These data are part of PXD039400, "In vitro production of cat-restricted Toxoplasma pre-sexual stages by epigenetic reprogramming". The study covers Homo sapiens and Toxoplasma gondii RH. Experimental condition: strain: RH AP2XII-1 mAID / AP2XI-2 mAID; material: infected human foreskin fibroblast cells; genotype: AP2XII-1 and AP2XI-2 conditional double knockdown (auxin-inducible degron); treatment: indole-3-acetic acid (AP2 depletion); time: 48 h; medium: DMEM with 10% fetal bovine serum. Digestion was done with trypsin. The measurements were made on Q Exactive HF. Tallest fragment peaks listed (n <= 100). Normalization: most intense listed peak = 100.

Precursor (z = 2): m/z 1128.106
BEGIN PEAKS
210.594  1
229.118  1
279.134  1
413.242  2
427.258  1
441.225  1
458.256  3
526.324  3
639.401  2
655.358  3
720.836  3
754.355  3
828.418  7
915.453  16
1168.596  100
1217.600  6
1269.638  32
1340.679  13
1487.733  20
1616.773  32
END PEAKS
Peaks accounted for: 229.12 VE internal, 413.24 LVEA internal, 441.23 y3-NH3, 458.26 y3, 526.32 b5, 639.40 b6, 828.42 y6, 915.45 y7, 1168.60 y10, 1269.64 y11, 1340.68 y12, 1487.73 y13, 1616.77 y14
Possible identities:
1. ILVEAIEFATPGVSPLC[Carbamidomethyl]PWR (90%)
Elemental formula: C105H163N25O28S; Monoisotopic mass: 2254.1820 Da; Matched intensity: 93%; Precursor neutral mass: 2254.197 Da; Residues whose order the peaks leave open: I1-A5, P11-V13, P15-C17, P18-R20